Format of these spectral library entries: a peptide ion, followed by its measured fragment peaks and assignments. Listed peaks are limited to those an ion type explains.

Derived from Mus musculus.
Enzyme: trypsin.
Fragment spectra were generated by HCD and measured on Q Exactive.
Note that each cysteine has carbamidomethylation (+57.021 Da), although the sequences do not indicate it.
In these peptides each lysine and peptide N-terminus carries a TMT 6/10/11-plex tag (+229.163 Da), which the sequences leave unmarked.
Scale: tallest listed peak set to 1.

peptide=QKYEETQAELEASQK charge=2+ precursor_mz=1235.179
(101.071, 0.03) immonium Q|(230.170, 1.00) cleaved tag|(330.233, 0.06) a_1|(358.229, 0.11) b_1|(376.276, 0.38) y_1
(487.308, 0.03) y_2-NH3|(504.335, 0.11) y_2|(591.367, 0.26) y_3|(662.405, 0.25) y_4|(683.376, 0.03) b_7^2
(683.875, 0.04) b_7^2+i|(687.491, 0.06) a_2|(715.484, 0.14) b_2|(783.412, 0.10) b_9^2|(783.914, 0.12) b_9^2+i
(850.551, 0.05) a_3|(904.529, 0.11) y_6|(939.991, 0.04) b_12^2|(979.601, 0.05) a_4|(1007.593, 0.11) b_4
(1104.614, 0.04) y_8|(1136.636, 0.05) b_5|(1365.730, 0.04) b_7|(1436.768, 0.04) b_8
Estimated probability: 99%

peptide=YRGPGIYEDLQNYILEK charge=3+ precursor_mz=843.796
(101.072, 0.03) immonium Q|(136.076, 0.26) immonium Y|(230.171, 0.57) cleaved tag|(250.119, 0.03) int. NY-CO|(278.114, 0.03) int. NY
(376.276, 0.56) y_1|(408.141, 0.05) int. YED|(487.309, 0.04) y_2-H2O|(505.321, 0.33) y_2|(583.315, 0.05) b_8^2
(618.403, 0.60) y_3|(632.320, 0.03) b_9-NH3^2|(640.828, 1.00) b_9^2|(697.373, 0.05) b_10^2|(731.489, 0.22) y_4
(743.404, 0.05) b_5-NH3|(761.397, 0.14) b_11^2|(761.897, 0.17) b_11^2+i|(809.908, 0.04) b_12-NH3^2|(818.420, 0.20) b_12^2
(818.924, 0.26) b_12^2+i|(856.488, 0.15) b_6-NH3|(873.514, 0.05) b_6|(894.550, 0.09) y_5|(899.951, 0.10) b_13^2
(1008.589, 0.05) y_6|(1019.555, 0.05) b_7-NH3|(1263.616, 0.04) b_9-NH3|(1280.643, 0.12) b_9
Estimated probability: 99%

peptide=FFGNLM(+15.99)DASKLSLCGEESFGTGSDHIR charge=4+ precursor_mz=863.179
(102.056, 0.09) immonium E|(110.072, 0.24) immonium H|(120.081, 0.61) immonium F|(133.043, 0.12) immonium C(cam)|(141.066, 0.08) int. AS-H2O
(159.077, 0.08) int. AS|(175.119, 0.42) y_1|(187.072, 0.11) int. DA|(218.060, 0.16) int. CG|(223.155, 0.04) int. HI-CO
(230.171, 1.00) cleaved tag|(251.151, 0.07) int. HI|(263.070, 0.13) int. M(+15.99)D|(288.204, 0.16) y_2|(342.675, 0.04) y_6^2
(347.103, 0.17) int. CGE|(349.245, 0.13) a_1|(377.239, 0.32) b_1|(408.236, 0.04) y_3-NH3|(412.705, 0.08) y_8-H2O^2
(425.263, 0.87) y_3|(427.291, 0.06) int. SK-H2O|(445.297, 0.08) int. SK|(516.336, 0.08) int. ASK|(524.308, 0.21) b_2
(540.290, 0.12) y_4|(581.329, 0.15) b_3|(627.322, 0.07) y_5|(631.360, 0.04) int. DASK|(667.377, 0.10) a_4
(684.343, 0.34) y_6|(695.372, 0.97) b_4|(780.460, 0.11) a_5|(785.389, 0.13) y_7|(793.427, 0.13) b_10^2
(808.457, 0.48) b_5|(824.400, 0.08) y_8-H2O|(842.411, 0.62) y_8|(884.477, 0.09) b_12-H2O^2|(950.023, 0.07) b_13^2
(989.482, 0.16) y_9|(1006.523, 0.15) b_7-CH4SO|(1070.520, 0.04) b_7|(1076.511, 0.15) y_10
Estimated probability: 99%